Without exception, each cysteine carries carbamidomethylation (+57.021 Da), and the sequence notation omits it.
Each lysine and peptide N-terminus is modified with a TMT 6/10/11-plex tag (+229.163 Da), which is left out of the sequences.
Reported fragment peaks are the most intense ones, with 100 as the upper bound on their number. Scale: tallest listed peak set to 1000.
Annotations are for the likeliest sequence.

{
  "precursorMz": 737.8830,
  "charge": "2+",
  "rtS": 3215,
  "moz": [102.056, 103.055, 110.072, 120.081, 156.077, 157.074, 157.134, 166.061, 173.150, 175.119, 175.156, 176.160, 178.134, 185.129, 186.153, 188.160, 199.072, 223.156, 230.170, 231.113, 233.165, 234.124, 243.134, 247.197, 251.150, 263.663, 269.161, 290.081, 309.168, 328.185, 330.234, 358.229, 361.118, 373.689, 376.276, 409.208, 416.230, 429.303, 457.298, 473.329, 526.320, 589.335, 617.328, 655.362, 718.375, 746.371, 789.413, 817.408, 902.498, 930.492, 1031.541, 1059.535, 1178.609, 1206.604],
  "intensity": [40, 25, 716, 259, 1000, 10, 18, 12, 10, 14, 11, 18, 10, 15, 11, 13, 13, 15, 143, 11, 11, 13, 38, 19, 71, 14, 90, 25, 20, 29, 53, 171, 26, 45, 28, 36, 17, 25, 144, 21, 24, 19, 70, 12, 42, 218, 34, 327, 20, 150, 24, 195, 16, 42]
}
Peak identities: 102.056 immonium E; 110.072 immonium H; 120.081 immonium F; 156.077 y1; 157.134 internal AL-CO; 185.129 internal AL; 230.170 whole tag; 243.134 internal LE; 251.150 y2-H2O; 269.161 y2; 290.081 internal CE; 330.234 a1; 358.229 b1; 361.118 internal CEA; 416.230 y3; 429.303 a2; 457.298 b2; 589.335 a3; 617.328 b3; 718.375 a4; 746.371 b4; 789.413 a5; 817.408 b5; 902.498 a6; 930.492 b6; 1031.541 a7; 1059.535 b7; 1178.609 a8; 1206.604 b8
Rank 1: QVCEALEFLH
ID confidence: almost certain, 99%
Mods: only the fixed ones | Mass error: +1.7 ppm | Intensity explained: 90% | Bond coverage: 9 of 9 | Protein match: Titin (Ttn, A2ASS6) | Organism: Mus musculus | Neutral mass: 1473.751 Da | Cleavage: one end was not made by the enzyme | Stretches of unproven order: none

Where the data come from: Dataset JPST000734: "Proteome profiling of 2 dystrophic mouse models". The biological material was derived from Mus musculus. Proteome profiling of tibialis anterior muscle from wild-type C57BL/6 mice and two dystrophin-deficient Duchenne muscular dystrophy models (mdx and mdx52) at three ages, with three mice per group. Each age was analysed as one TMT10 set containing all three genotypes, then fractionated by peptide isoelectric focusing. Conditions of this sample: strain: C57BL/6 background; material: tibialis anterior muscle; health: mixed: healthy and Duchenne muscular dystrophy models; time: 16 weeks of age; multiplexed genotypes: wild type, mdx, mdx52 (3 mice each); fraction: IEF fraction 50. Enzyme: trypsin. The instrument was Q Exactive, and the fragmentation method was HCD.